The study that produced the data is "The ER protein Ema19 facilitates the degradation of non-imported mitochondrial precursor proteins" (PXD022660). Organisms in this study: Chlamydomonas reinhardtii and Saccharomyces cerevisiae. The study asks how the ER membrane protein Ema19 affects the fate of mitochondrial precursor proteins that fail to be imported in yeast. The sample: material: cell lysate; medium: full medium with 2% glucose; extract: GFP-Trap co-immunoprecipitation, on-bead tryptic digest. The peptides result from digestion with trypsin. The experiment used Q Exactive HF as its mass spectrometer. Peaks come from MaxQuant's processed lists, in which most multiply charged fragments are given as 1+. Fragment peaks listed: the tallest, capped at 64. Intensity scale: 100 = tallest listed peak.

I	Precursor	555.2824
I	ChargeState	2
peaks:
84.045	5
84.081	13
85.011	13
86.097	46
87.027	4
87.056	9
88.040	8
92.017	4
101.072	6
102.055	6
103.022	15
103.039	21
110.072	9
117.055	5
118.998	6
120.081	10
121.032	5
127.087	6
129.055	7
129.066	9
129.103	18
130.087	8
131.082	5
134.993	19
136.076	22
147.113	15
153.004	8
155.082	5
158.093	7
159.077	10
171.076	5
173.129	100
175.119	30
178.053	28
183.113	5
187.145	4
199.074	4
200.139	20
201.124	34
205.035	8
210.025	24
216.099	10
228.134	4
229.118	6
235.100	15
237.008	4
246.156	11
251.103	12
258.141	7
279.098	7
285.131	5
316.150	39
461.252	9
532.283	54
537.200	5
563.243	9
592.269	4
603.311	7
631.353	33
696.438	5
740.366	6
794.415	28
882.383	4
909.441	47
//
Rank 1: SLDYVANATR
Match confidence: 0.99
Mods: none
Calculated monoisotopic mass: 1108.5513 Da
Explained intensity: 54%
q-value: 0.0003
From protein: tRNA (34-2'-O)-methyltransferase regulator RTT10 (RTT10, Q08924)
Measured neutral mass: 1108.550 Da
Residues whose order the peaks leave open: S1-L2, N7-T9
Peak labels:
173.129 → a2
532.283 → y5
909.441 → y8
86.097 → L/I immonium
316.150 → b3
201.124 → b2
631.353 → y6
175.119 → y1
794.415 → y7
136.076 → Y immonium
251.103 → internal DY-CO
87.056 → N immonium
461.252 → y4
88.040 → D immonium
158.093 → y1-NH3
279.098 → internal DY
229.118 → internal LD
183.113 → b2-H2O